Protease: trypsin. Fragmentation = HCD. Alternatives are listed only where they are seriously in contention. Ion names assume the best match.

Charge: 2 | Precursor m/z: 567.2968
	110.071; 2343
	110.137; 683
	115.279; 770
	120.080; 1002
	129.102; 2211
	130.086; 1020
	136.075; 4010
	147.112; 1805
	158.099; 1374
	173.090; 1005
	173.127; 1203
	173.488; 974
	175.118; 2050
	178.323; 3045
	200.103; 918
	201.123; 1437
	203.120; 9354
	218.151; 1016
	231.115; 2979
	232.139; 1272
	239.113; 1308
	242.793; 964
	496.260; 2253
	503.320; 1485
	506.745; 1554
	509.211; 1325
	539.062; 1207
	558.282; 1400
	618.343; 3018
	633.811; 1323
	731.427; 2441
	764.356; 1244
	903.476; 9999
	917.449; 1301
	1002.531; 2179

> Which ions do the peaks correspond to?
  129.102 y1-H2O+
  130.086 y1-NH3+
  147.112 y1+
  201.123 y2-NH3+
  203.120 a2+
  218.151 y2+
  231.115 b2+
  503.320 y5+
  618.343 y6+
  731.427 y7+
  903.476 y9+

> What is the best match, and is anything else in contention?
- MVGDIDSVVAK, 0.99

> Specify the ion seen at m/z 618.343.
The peak at m/z 618.343 belongs to y6+, i.e. the last 6 residues (DSVVAK), charge 1+.